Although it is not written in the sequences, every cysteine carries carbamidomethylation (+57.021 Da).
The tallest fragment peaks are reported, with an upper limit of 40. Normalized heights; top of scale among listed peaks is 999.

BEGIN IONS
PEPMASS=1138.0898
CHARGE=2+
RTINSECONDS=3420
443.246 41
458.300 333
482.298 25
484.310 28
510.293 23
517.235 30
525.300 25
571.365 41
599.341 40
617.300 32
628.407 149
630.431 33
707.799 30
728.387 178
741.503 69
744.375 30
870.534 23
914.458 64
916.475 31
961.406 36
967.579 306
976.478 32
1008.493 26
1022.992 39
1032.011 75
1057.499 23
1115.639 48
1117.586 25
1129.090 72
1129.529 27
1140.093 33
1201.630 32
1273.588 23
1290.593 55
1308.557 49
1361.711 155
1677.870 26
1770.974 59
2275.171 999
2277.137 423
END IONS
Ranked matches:
1. VILGSEEWCSFPELGIPTIK	90%
Mods: only the fixed ones
Calculated mass: 2274.1606 Da
Intensity explained: 66%
Bonds covered: 8 of 19
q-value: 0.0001
Measured neutral mass: 2274.165 Da
Residues the ladder does not order: V1-I2, L3-E6, C9-F11, E13-L14, G15-I16, P17-K20
Fragment assignments:
2275.171	precursor
458.300	y4
967.579	y9
728.387	b7
1361.711	y12
628.407	y6
1032.011	y18^2
1129.090	precursor-18^2
914.458	b8
1290.593	b11-18
599.341	b6
1022.992	y18-18^2
510.293	PELGI internal
870.534	y8

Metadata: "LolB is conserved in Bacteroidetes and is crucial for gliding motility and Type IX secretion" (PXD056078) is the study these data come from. Species of origin: Flavobacterium johnsoniae. The peptides result from digestion with trypsin. These spectra were measured on timsTOF Pro.